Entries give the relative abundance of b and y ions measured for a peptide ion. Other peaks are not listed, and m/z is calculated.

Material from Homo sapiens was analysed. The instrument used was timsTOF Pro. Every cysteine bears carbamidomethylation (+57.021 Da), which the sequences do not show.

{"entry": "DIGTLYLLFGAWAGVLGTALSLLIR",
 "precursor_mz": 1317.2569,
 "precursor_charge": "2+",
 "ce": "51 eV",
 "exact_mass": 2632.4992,
 "masses": [288.203, 401.287, 500.271, 601.403, 663.335, 714.487, 776.419, 785.524, 889.503, 943.594, 1036.571, 1056.678, 1093.593, 1155.746, 1164.630, 1212.767, 1283.805, 1350.709, 1469.884],
 "heights": [69, 53, 60, 72, 11, 63, 72, 11, 87, 100, 58, 43, 12, 11, 14, 67, 67, 53, 38],
 "ann": ["y2+", "y3+", "b5+", "y5+", "b6+", "y6+", "b7+", "y7+", "b8+", "y9+", "b9+", "y10+", "b10+", "y11+", "b11+", "y12+", "y13+", "b12+", "y14+"]}

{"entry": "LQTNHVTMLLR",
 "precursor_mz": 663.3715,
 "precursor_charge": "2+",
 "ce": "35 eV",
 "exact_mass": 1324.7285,
 "masses": [242.150, 288.203, 343.198, 401.287, 457.241, 532.328, 594.299, 633.375, 693.368, 732.444, 794.416, 869.503, 925.456, 983.545, 1038.540, 1084.593, 1212.652],
 "heights": [33, 33, 48, 27, 23, 46, 61, 95, 30, 100, 33, 36, 8, 36, 10, 45, 8],
 "ann": ["b2+", "y2+", "b3+", "y3+", "b4+", "y4+", "b5+", "y5+", "b6+", "y6+", "b7+", "y7+", "b8+", "y8+", "b9+", "y9+", "y10+"]}

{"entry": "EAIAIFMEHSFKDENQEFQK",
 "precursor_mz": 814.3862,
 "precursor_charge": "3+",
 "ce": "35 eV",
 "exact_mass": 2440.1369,
 "masses": [314.171, 385.208, 422.240, 498.292, 551.282, 583.278, 645.361, 656.812, 679.341, 700.328, 768.857, 793.384, 824.887, 833.379, 898.899, 922.427, 972.433, 1028.975, 1064.494, 1121.036, 1156.554, 1165.548],
 "heights": [53, 69, 19, 54, 34, 8, 40, 19, 35, 37, 48, 42, 19, 11, 58, 22, 48, 36, 100, 52, 19, 44],
 "ann": ["b3+", "b4+", "y3+", "b5+", "y4+", "y9++", "b6+", "y10++", "y5+", "y11++", "y12++", "y6+", "b14++", "y13++", "y14++", "y7+", "y15++", "y16++", "y17++", "y18++", "y19++", "y9+"]}

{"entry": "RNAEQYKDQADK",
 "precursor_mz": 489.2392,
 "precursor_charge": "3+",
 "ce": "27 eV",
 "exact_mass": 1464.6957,
 "masses": [262.140, 342.188, 461.235, 471.231, 503.241, 576.262, 599.290, 704.357, 762.353, 867.421, 890.448, 1005.475],
 "heights": [56, 41, 63, 86, 84, 36, 51, 54, 100, 14, 59, 64],
 "ann": ["y2+", "b3+", "y4+", "b4+", "b8++", "y5+", "b5+", "y6+", "b6+", "y7+", "b7+", "b8+"]}

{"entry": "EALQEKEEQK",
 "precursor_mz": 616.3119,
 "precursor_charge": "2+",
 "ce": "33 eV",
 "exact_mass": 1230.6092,
 "masses": [275.171, 404.214, 661.352, 790.394, 828.410, 918.453, 957.452],
 "heights": [99, 37, 100, 29, 44, 38, 34],
 "ann": ["y2+", "y3+", "y5+", "y6+", "b7+", "y7+", "b8+"]}

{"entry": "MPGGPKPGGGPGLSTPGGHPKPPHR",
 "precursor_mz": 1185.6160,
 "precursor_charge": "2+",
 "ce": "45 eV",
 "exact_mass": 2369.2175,
 "masses": [409.231, 506.283, 568.291, 982.533, 1190.599],
 "heights": [74, 72, 100, 52, 98],
 "ann": ["y3+", "y4+", "b6+", "y9+", "b14+"]}

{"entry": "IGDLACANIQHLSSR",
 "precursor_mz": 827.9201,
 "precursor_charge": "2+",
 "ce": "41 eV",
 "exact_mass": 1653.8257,
 "masses": [286.140, 349.183, 462.267, 599.326, 630.292, 701.329, 727.385, 840.469, 928.456, 954.512, 1025.549, 1056.514, 1185.579, 1256.616],
 "heights": [45, 12, 38, 39, 90, 24, 100, 30, 13, 11, 40, 27, 46, 12],
 "ann": ["b3+", "y3+", "y4+", "y5+", "b6+", "b7+", "y6+", "y7+", "b9+", "y8+", "y9+", "b10+", "y10+", "y11+"]}

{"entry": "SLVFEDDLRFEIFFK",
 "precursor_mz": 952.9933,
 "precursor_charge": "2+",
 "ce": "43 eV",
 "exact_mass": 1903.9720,
 "masses": [294.181, 300.192, 441.250, 447.260, 683.376, 830.445, 1099.630],
 "heights": [74, 58, 100, 29, 58, 61, 72],
 "ann": ["y2+", "b3+", "y3+", "b4+", "y5+", "y6+", "y8+"]}

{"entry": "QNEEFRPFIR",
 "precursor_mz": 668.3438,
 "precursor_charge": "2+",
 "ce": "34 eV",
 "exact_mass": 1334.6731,
 "masses": [243.109, 288.203, 372.151, 435.271, 501.194, 532.324, 648.262, 804.363, 835.494, 901.416, 964.536, 1161.569],
 "heights": [25, 87, 29, 33, 44, 100, 29, 64, 25, 40, 8, 8],
 "ann": ["b2+", "y2+", "b3+", "y3+", "b4+", "y4+", "b5+", "b6+", "y6+", "b7+", "y7+", "b9+"]}

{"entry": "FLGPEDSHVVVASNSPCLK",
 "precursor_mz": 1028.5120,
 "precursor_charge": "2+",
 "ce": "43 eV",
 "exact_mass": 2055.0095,
 "masses": [517.280, 604.312, 718.355, 746.336, 805.387, 876.424, 883.394, 975.493, 982.463, 1074.561, 1081.531, 1173.630, 1180.600, 1452.712],
 "heights": [42, 84, 13, 75, 14, 62, 29, 29, 100, 37, 63, 14, 80, 37],
 "ann": ["y4+", "y5+", "y6+", "b7+", "y7+", "y8+", "b8+", "y9+", "b9+", "y10+", "b10+", "y11+", "b11+", "b14+"]}

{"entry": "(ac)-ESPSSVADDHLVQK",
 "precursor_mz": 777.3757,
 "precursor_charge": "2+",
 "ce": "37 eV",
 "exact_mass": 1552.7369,
 "masses": [259.092, 275.171, 374.240, 487.324, 624.383, 925.474, 930.369, 1067.428, 1180.512, 1279.580],
 "heights": [30, 24, 100, 39, 41, 27, 15, 7, 47, 16],
 "ann": ["b2+", "y2+", "y3+", "y4+", "y5+", "y8+", "b9+", "b10+", "b11+", "b12+"]}

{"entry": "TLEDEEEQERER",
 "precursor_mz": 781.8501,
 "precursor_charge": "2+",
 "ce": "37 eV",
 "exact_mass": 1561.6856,
 "masses": [304.162, 344.182, 460.263, 588.251, 717.364, 974.395, 1388.581],
 "heights": [35, 100, 73, 75, 60, 33, 19],
 "ann": ["y2+", "b3+", "y3+", "b5+", "y5+", "b8+", "b11+"]}